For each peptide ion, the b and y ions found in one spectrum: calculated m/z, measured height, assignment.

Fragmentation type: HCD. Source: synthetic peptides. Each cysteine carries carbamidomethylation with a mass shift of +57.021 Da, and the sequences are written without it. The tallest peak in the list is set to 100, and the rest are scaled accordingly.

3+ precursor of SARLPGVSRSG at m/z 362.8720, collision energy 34
(158.0924, 6) <b3++>
(159.0764, 4) <b2>
(163.0713, 5) <y2>
(203.6059, 1) <y4++>
(214.6344, 1) <b4++>
(253.1401, 1) <y5++>
(263.1608, 2) <b5++>
(291.6715, 1) <b6++>
(315.1775, 77) <b3>
(319.1725, 6) <y3>
(330.1772, 8) <y7++>
(406.2045, 100) <y4>
(428.2616, 40) <b4>
(464.7698, 17) <y9++>
(500.2883, 22) <y10++>
(505.2729, 25) <y5>
(525.3143, 1) <b5>
(562.2944, 64) <y6>
(582.3358, 57) <b6>
(659.3471, 15) <y7>
(681.4042, 1) <b7>
(772.4312, 3) <y8>

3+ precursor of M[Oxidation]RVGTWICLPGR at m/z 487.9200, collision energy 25
(165.1002, 3) <y3++>
(175.1190, 3) <y1>
(221.6423, 1) <y4++>
(232.1404, 1) <y2>
(281.1443, 1) <b5++>
(301.6576, 11) <y5++>
(304.1438, 1) <b2>
(329.1932, 45) <y3>
(358.1996, 8) <y6++>
(374.1840, 12) <b6++>
(403.2122, 1) <b3>
(430.7260, 5) <b7++>
(442.2773, 28) <y4>
(451.2393, 2) <y7++>
(460.2337, 1) <b4>
(510.7413, 4) <b8++>
(561.2814, 13) <b5>
(567.2833, 1) <b9++>
(602.3079, 100) <y5>
(715.3920, 15) <y6>
(747.3607, 60) <b6>
(860.4447, 18) <b7>
(901.4713, 1) <y7>
(1020.4753, 3) <b8>
(1133.5594, 1) <b9>

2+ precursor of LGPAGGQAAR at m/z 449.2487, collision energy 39
(171.1128, 4) <b2>
(175.1190, 15) <y1>
(246.1561, 3) <y2>
(268.1656, 6) <b3>
(317.1932, 5) <y3>
(364.1959, 31) <y8++>
(392.7067, 3) <y9++>
(445.2518, 3) <y4>
(502.2732, 17) <y5>
(559.2947, 98) <y6>
(630.3318, 100) <y7>
(727.3846, 12) <y8>
(784.4060, 20) <y9>

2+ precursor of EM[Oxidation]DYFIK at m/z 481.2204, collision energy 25
(147.1128, 72) <y1>
(260.1969, 50) <y2>
(277.0853, 4) <b2>
(343.1814, 1) <y5++>
(392.1122, 1) <b3>
(407.2653, 79) <y3>
(416.6991, 11) <y6++>
(555.1755, 2) <b4>
(570.3286, 27) <y4>
(685.3555, 100) <y5>
(702.2440, 3) <b5>
(815.3280, 1) <b6>
(832.3909, 4) <y6>

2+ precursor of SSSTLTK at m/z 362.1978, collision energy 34
(147.1128, 81) <y1>
(175.0713, 35) <b2>
(248.1605, 100) <y2>
(361.2445, 32) <y3>
(462.2922, 19) <y4>
(549.3243, 44) <y5>
(636.3563, 22) <y6>

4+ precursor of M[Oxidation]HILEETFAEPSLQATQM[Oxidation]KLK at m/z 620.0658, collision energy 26
(147.1128, 7) <y1>
(398.1856, 9) <b3>
(420.9042, 8) <y11+++>
(435.7049, 3) <b7++>
(511.2697, 9) <b4>
(544.7577, 6) <b9++>
(630.8527, 100) <y11++>
(640.3123, 14) <b5>
(695.3740, 35) <y12++>
(730.8925, 71) <y13++>
(769.3549, 17) <b6>
(804.4267, 29) <y14++>
(835.4706, 4) <y7>
(854.9506, 7) <y15++>
(870.4026, 19) <b7>
(963.5292, 3) <y8>
(1017.4710, 4) <b8>